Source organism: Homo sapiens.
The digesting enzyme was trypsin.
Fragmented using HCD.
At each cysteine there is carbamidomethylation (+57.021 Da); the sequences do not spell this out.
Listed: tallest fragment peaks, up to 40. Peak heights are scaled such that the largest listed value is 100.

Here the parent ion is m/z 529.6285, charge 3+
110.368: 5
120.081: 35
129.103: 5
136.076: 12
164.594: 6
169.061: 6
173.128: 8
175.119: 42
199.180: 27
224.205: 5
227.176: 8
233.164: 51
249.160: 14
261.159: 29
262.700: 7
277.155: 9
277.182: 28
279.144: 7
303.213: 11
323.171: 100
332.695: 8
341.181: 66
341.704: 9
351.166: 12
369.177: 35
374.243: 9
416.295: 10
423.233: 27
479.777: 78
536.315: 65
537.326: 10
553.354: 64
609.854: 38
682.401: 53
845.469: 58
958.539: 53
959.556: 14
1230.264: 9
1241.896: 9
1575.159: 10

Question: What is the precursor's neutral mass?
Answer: From (m/z − 1.00728) × 3 we get 1585.864 Da.

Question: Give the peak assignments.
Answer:
* 175.119 = y1+ +R
* 303.213 = y2+ +K
* 416.295 = y3+ +L
* 553.354 = y4+ +H
* 277.182 = y4++
* 682.401 = y5+ +E
* 341.704 = y5++
* 845.469 = y6+ +Y
* 423.233 = y6++
* 958.539 = y7+ +L
* 479.777 = y7++
* 536.315 = y8++ +I
* 609.854 = y9++ +F
* 169.061 = b2+ +[-17.0265]-QG
* 369.177 = b4+ +TV
* 332.695 = y5-H2O++
* 351.166 = b4-H2O+
* 341.181 = a4+
* 199.180 = int(IL-CO)
* 227.176 = int(IL)
* 233.164 = int(FI-CO)
* 249.160 = int(LY-CO)
* 261.159 = int(FI)
* 277.155 = int(LY)
* 374.243 = int(FIL)
* 120.081 = imm(F)
* 136.076 = imm(Y)

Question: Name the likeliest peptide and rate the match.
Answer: [-17.0265]-QGTVFILYEHLKR
Confidence: 99%
Not ruled out: n/a

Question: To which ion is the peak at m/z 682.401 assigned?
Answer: m/z 682.401, ion y5+, the last 5 residues (EHLKR), charge 1+.

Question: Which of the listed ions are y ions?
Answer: y1, y2, y3, y4, y5, y6, y7, y8 and y9.